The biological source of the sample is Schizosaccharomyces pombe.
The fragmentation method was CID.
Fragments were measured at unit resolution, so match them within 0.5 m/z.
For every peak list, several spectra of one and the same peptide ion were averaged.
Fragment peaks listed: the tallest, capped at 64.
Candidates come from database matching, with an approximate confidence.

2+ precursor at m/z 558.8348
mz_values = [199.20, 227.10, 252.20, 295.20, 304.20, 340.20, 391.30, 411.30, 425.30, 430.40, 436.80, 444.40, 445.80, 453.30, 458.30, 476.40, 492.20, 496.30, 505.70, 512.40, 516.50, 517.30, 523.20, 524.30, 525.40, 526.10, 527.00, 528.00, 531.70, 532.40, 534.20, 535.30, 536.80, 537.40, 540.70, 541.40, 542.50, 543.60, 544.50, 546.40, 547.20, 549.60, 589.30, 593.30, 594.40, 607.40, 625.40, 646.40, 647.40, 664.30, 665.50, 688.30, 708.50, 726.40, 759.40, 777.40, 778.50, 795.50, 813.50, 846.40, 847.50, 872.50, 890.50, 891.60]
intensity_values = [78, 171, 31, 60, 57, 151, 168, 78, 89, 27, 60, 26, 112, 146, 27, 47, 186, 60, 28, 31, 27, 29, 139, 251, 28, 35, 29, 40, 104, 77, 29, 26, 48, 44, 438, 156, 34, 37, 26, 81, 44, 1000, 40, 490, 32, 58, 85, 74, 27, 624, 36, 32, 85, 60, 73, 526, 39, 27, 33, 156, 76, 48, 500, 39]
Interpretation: LLILATTSER
Estimated probability: 99%
Elemental formula: C49H89N13O16 | Protein match: Vesicular-fusion protein sec18 (sec18, Q9P7Q4) | Protein positions: 689-698 | Taxon: Schizosaccharomyces pombe | Residues whose order the peaks leave open: E9-R10
Identified fragments:
- 304.20: y2
- 391.30: y3
- 492.20: y4
- 593.30: y5
- 664.30: y6
- 777.40: y7
- 890.50: y8
- 445.80: y8^2
- 227.10: b2
- 340.20: b3
- 453.30: b4
- 524.30: b5
- 625.40: b6
- 726.40: b7
- 813.50: b8
- 759.40: y7-18
- 872.50: y8-18
- 607.40: b6-18
- 708.50: b7-18
- 795.50: b8-18
- 199.20: a2
- 425.30: a4
- 549.60: precursor-18^2
- 525.40: b5 M+1
- 594.40: y5 M+1
- 778.50: y7 M+1
- 891.60: y8 M+1